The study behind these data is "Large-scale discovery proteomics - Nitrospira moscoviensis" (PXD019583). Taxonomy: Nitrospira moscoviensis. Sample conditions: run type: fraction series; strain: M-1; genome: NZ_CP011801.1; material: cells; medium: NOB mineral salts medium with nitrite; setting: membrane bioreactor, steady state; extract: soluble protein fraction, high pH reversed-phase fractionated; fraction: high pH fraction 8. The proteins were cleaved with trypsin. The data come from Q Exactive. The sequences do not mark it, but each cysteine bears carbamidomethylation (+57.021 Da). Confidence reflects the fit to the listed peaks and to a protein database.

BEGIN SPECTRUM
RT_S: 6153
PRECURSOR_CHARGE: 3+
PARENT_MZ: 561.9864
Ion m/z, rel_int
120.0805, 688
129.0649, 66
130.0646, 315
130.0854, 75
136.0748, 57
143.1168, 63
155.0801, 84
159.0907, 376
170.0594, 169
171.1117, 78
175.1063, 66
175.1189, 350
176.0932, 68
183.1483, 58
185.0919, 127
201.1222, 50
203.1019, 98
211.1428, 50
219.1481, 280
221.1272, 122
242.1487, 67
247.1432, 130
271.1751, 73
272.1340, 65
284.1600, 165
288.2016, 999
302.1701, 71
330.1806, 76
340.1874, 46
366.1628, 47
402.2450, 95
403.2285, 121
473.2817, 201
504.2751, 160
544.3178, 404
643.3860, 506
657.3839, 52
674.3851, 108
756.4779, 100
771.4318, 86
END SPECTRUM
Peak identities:
| m/z | ion |
|---|---|
| 175.1189 | y1 |
| 402.2450 | y3 |
| 473.2817 | y4 |
| 544.3178 | y5 |
| 643.3860 | y6 |
| 756.4779 | y7 |
| 203.1019 | b2 |
| 302.1701 | b3 |
| 272.1340 | y2-NH3 |
| 185.0919 | b2-H2O |
| 284.1600 | b3-H2O |
| 175.1063 | a2 |
| 242.1487 | int(VAA) |
| 159.0907 | imm(W) |
Putative IDs:
- TTVVGIGNWLVAALNR: 99%
PTMs: none; Molecular formula: C76H126N22O21; Intensity explained: 39%; Bonds covered: 8 of 15; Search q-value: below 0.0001; Observed mass: 1682.937 Da